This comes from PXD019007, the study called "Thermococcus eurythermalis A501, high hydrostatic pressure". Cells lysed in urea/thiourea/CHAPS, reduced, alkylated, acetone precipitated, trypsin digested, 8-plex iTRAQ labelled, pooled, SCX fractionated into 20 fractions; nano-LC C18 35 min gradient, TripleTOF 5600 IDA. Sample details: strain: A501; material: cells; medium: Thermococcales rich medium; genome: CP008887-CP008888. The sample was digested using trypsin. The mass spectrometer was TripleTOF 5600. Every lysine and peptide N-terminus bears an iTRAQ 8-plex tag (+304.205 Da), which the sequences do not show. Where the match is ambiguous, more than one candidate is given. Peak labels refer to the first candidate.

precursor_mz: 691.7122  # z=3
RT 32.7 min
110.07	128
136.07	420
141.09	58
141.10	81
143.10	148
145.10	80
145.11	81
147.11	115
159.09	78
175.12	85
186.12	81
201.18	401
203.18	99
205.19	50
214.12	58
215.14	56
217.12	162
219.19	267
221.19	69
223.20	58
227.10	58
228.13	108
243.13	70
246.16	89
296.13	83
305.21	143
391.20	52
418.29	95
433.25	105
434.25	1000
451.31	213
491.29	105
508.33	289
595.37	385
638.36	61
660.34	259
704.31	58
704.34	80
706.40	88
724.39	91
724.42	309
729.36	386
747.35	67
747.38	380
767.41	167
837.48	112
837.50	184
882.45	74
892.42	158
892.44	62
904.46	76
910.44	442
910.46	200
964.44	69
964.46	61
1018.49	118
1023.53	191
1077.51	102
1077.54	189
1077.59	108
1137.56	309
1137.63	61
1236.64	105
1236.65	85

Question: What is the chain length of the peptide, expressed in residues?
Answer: The peptide has 13 residues.

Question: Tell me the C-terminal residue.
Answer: Lysine, written K.

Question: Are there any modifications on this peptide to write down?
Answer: Negative.

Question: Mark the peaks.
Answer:
ion	m/z
imm(Y)	136.07
int(NV-CO)	186.12
int(NV)	214.12
int(LE-CO)	215.14
int(LN)	228.13
int(LE)	243.13
y2-NH3++	246.16
tag ion	305.21
b1+	434.25
y1+	451.31
y2+	508.33
y3+	595.37
b3+	660.34
y4-H2O+	706.40
y4+	724.42
b4-H2O+	729.36
b4+	747.38
y5+	837.50
a5+	882.45
b5-H2O+	892.44
b5+	910.44
b6+	1023.53
b7+	1137.56
b8+	1236.64

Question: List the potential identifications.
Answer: EPESYLNVLESGK (99%)

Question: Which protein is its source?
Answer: Glycosyltransferase (TEU_06005, A0A097QTW3), residues 439 to 451.

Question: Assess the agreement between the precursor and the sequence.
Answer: Expected m/z 691.7156; deviation -5.0 ppm.

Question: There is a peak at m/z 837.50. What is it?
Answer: You are looking at y5+ at m/z 837.50, which corresponds to the last 5 residues (LESGK), charge 1+.

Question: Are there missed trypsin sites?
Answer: No.